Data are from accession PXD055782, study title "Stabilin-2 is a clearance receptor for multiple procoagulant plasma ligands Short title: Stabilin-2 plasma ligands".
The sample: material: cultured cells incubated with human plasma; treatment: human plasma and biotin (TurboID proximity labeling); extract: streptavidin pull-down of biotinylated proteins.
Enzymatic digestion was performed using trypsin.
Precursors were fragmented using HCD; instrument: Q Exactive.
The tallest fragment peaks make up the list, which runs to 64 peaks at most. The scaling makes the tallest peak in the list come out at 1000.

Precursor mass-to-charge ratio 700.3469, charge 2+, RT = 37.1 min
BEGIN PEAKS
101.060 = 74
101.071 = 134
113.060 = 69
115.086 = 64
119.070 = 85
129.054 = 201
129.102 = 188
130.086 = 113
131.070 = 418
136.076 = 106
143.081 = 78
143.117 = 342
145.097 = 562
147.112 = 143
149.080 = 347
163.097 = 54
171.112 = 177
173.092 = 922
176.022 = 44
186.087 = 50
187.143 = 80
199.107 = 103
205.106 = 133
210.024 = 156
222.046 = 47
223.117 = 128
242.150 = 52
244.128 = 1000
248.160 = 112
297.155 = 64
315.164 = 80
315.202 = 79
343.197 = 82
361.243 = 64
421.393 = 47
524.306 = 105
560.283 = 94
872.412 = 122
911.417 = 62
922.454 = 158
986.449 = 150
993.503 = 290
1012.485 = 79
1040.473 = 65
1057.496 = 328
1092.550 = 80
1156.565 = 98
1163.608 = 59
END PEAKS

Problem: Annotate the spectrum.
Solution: 115.086 [internal-AA-CO] | 129.102 [y1-H2O] | 130.086 [y1-NH3] | 136.076 [Imm-Y] | 143.081 [internal-AA] | 143.117 [internal-AV-CO] | 145.097 [a2] | 147.112 [y1] | 171.112 [internal-AV] | 173.092 [b2] | 186.087 [internal-AN] | 242.150 [internal-AAV] | 244.128 [b3] | 248.160 [y2] | 315.202 [a4] | 343.197 [b4] | 361.243 [y3] | 524.306 [y4] | 872.412 [y7] | 922.454 [y8-CH4SO] | 993.503 [y9-CH4SO] | 1040.473 [y9-NH3] | 1057.496 [y9] | 1156.565 [y10] | 1163.608 [y11-CH4SO]

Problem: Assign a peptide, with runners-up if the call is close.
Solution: TAAVANSM[Oxidation]NYLTK - 99%

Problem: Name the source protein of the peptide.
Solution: UDP-glucose:glycoprotein glucosyltransferase 1 (UGGT1, Q9NYU2), residues 732 to 744.